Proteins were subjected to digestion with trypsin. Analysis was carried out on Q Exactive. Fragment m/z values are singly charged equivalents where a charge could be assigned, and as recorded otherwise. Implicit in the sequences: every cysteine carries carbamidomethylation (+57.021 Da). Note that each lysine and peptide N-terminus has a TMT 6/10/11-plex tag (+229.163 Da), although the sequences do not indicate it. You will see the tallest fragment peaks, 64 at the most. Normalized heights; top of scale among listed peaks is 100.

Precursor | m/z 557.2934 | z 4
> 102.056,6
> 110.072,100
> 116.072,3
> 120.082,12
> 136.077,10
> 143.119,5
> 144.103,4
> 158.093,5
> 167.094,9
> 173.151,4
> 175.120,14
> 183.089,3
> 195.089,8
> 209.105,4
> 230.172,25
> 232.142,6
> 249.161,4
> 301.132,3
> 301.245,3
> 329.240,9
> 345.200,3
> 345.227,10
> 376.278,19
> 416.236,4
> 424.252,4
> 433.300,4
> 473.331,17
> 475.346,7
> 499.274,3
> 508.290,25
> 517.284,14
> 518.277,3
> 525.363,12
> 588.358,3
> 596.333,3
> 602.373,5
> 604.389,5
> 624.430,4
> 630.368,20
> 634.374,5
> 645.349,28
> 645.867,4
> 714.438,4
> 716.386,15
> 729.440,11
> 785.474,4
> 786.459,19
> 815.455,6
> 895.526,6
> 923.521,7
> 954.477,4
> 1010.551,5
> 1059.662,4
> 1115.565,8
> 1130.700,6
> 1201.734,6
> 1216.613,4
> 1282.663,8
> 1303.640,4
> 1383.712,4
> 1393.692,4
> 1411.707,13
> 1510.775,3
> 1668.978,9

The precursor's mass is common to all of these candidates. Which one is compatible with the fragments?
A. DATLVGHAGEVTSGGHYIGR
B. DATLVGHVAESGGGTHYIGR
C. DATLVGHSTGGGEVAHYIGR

Candidate C, DATLVGHSTGGGEVAHYIGR. A count of matched b and y ions gives 13 for A, 13 for B and 21 for C.

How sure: 99%
Peak identities: immonium E 102.056, immonium H 110.072, immonium Y 136.077, y_1-NH3 158.093, internal-GH-CO 167.094, y_1 175.120, internal-GH 195.089, internal-AH 209.105, intact tag 230.172, y_2 232.142, internal-HY 301.132, b_1 345.200, y_3 345.227, b_2 416.236, b_3-H2O 499.274, y_4 508.290, b_3 517.284, a_4 602.373, b_4 630.368, y_5 645.349, y_6 716.386, b_5 729.440, b_6 786.459, y_7 815.455, a_7 895.526, b_7 923.521, b_8 1010.551, y_11 1115.565, y_12 1216.613, b_12 1282.663, y_13 1303.640, a_13 1383.712, b_13-H2O 1393.692, b_13 1411.707, b_14 1510.775